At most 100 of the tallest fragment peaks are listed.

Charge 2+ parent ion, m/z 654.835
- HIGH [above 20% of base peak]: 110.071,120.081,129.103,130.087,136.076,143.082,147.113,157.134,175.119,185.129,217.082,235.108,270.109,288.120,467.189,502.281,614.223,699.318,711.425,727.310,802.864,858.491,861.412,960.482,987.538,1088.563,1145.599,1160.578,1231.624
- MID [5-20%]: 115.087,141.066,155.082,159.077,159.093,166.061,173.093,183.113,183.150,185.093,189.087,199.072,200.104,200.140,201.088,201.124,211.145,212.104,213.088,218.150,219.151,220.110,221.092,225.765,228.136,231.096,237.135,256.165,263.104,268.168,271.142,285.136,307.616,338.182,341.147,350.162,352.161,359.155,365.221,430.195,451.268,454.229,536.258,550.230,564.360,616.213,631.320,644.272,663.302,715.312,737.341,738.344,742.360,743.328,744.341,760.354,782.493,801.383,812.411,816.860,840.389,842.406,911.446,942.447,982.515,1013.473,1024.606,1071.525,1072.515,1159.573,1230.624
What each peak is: 175.12 (y1 +R), 338.18 (y2 +Y), 451.27 (y3 +L), 564.36 (y4 +I), 711.43 (y5 +F), 858.49 (y6 +F), 987.54 (y7 +E), 1145.60 (y9 +GT), 221.09 (b2 +YG), 727.31 (b6-H2O), 840.39 (b7-H2O), 270.11 (internal GTE-H2O), 288.12 (internal GTE), 120.08 (Imm-F), 136.08 (Imm-Y)
Sequence: YGTEFFILYR - 0.99
Mods: none
Intensity explained: 28%
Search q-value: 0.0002
Observed mass: 1307.655 Da
Order not fixed by the main ion series: none
Likely interfering peptide: VHDDM[+15.9949]LLAASEALAAQVTEEHFAK [z=4] - 147.11 (y1), 218.15 (y2), 237.14 (b2), 352.16 (b3), 365.22 (y3), 467.19 (b4), 502.28 (y4), 614.22 (b5), 631.32 (y5), 861.41 (y7), 960.48 (y8), 1159.57 (y10)

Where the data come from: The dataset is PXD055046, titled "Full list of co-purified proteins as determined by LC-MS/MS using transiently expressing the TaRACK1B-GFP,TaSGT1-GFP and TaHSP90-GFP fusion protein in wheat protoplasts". The sample derives from Triticum aestivum. Sample conditions: material: protoplasts; genotype: transient expression of TaSGT1-GFP; treatment: bait TaSGT1-GFP; time: 16 h after transfection; extract: immunoprecipitation eluate. The digesting enzyme was trypsin. Fragmentation technique: HCD.